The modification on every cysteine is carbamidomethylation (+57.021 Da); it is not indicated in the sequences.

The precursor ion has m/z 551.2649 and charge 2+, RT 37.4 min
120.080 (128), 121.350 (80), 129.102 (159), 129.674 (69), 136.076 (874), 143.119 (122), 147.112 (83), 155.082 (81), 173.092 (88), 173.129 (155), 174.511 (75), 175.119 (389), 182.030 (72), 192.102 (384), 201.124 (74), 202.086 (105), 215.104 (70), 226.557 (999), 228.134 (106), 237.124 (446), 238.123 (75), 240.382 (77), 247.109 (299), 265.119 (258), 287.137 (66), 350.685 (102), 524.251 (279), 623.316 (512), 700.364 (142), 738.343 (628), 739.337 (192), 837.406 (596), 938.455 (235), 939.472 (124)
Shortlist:
* YTVDVGYER, 99%
Chemical formula: C49H72N12O17
Precursor error: +1.3 ppm
Bonds covered: 6 of 8
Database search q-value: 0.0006
From protein: Uncharacterized protein (FOMPIDRAFT_1027245, S8FX09)
Protein positions: 280-288
Observed mass: 1100.515 Da
Residues the ladder does not order: G6-E8
Assignments:
mz,ion
175.119,y1
524.251,y4
623.316,y5
738.343,y6
837.406,y7
938.455,y8
265.119,b2
287.137,y2-NH3
247.109,b2-H2O
237.124,a2
173.129,internal-TV-CO
201.124,internal-TV
215.104,internal-VD
136.076,imm Y

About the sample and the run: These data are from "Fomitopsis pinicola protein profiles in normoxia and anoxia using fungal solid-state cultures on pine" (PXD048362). organism=Fomitopsis pinicola. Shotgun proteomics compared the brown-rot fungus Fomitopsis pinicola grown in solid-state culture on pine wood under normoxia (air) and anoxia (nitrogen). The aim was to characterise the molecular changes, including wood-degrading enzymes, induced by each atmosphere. The digestion used trypsin. The instrument was Orbitrap Exploris 480.